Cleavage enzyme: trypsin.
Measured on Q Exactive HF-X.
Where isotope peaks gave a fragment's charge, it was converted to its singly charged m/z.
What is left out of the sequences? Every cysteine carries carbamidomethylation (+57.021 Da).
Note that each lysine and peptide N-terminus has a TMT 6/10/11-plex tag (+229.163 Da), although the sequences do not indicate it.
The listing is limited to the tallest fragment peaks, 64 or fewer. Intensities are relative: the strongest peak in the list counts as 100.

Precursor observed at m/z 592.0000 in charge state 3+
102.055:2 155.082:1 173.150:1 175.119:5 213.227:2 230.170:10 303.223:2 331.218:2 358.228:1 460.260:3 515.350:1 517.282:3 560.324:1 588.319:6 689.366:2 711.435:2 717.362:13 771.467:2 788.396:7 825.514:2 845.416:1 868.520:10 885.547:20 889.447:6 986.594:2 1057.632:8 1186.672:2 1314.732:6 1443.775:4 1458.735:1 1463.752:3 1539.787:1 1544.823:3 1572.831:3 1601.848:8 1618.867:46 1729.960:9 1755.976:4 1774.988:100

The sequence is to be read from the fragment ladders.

The precursor appears at m/z 592.0000 with charge 3+; its neutral mass is 1772.978 Da.

Here is the y series, read from the C-terminus and starting from water plus a proton (19.018):
y1 175.119: +156.101 = R
y ion 885.547: +710.428 = unidentified residues
y ion 986.594: +101.047 = T
y ion 1057.632: +71.038 = A
y ion 1186.672: +129.040 = E
y ion 1314.732: +128.060 = a gap (could be Q, or A + G, in either order)
y ion 1443.775: +129.043 = E
The gap from the last y ion to the whole peptide (MH+) is 330.21, which corresponds to T with the terminal +229.16

Reading the b ions from the N-terminus, with a proton (1.007) as the start:
b1 331.218: +330.211 = T with the terminal +229.16
b2 460.260: +129.042 = E
b3 517.282: +57.022 = G
b4 588.319: +71.037 = A
b5 717.362: +129.043 = E
b6 788.396: +71.034 = A
b7 889.447: +101.051 = T

These steps get as far as TEGAEAT[gap 710.428]R, leaving the gaps open.

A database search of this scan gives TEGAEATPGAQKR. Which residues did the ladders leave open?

The gap of 710.428 is PGAQK[+229.1629], calculated 710.428.
Peptide mass: 1772.979 Da (calculated).

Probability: 99%
Ion assignments: 885.55: y6, 717.36: b5, 868.52: y6-NH3, 230.17: whole tag, 1057.63: y8, 788.40: b6, 1314.73: y11, 889.45: b7, 588.32: b4, 175.12: y1, 1443.78: y12, 460.26: b2, 517.28: b3, 331.22: b1, 986.59: y7, 771.47: y5-NH3, 1186.67: y9, 102.06: immonium E, 711.44: PGAQK internal, 689.37: a5, 303.22: a1, 560.32: a4, 515.35: y2-NH3